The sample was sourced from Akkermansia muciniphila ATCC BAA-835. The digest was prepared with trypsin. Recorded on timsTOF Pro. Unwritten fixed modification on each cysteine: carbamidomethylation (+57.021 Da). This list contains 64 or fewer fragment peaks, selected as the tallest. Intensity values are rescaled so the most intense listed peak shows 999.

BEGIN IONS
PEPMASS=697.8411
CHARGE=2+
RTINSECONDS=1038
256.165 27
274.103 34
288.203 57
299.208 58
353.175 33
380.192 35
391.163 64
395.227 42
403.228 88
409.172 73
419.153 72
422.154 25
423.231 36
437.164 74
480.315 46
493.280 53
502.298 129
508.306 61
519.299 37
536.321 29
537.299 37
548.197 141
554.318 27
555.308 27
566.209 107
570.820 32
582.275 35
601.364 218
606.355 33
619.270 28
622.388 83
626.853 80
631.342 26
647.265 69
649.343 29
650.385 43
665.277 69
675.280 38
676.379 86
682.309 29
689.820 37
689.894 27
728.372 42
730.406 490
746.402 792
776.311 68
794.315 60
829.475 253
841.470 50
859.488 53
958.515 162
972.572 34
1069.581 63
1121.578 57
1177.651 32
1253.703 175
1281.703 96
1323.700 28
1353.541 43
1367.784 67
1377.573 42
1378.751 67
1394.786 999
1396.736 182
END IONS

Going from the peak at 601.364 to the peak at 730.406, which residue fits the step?
Gap of 129.042 observed, consistent with residue mass 129.043 for glutamate (E).

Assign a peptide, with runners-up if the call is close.
ESGYEVEVVDLR - 0.99

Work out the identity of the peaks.
y6 730.406
y7 829.475
y5 601.364
y8 958.515
b5-18 548.197
y4 502.298
b5 566.209
y3 403.228
b4 437.164
a4 409.172
b4-18 419.153
b6-18 647.265
b6 665.277
b7-18 776.311
b7 794.315
y9 1121.578
y2 288.203
b3 274.103

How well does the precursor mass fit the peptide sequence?
Computed m/z 697.8435, giving -3.5 ppm error.

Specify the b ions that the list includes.
b3, b4, b5, b6 and b7.

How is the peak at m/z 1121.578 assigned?
The peak at m/z 1121.578 is the ion y9, which here means the last 9 residues (YEVEVVDLR), charge 1+.